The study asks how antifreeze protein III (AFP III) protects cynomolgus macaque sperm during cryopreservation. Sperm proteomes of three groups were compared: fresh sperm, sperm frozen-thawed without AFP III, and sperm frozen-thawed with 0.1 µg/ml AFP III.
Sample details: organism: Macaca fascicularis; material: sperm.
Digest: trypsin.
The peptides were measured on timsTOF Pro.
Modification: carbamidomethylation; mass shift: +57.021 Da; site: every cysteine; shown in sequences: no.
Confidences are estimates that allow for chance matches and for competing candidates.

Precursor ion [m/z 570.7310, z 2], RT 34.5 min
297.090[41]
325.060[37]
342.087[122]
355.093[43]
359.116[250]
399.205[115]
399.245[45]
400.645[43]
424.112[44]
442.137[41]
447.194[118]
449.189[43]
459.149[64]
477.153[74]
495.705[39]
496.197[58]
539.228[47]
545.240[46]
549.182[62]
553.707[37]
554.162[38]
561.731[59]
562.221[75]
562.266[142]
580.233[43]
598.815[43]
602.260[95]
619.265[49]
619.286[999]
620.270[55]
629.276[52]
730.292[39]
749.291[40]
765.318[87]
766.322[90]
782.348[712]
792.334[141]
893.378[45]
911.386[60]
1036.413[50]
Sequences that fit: {"DNEYGYSHR": "99%"}
Modifications: none
Chemical formula: C48H65N15O18
Matched intensity: 68%
Bonds covered: 5 of 8
Stretches of unproven order: D1-N2, S7-R9
Peak assignments: b3-NH3 at 342.087; b3 at 359.116; y3 at 399.205; y7-H2O^2 at 447.194; y4-NH3 at 545.240; precursor-H2O^2 at 561.731; precursor-NH3^2 at 562.221; y4 at 562.266; y5-NH3 at 602.260; y5 at 619.286; y6-NH3 at 765.318; y6 at 782.348; y7-H2O at 893.378; y7 at 911.386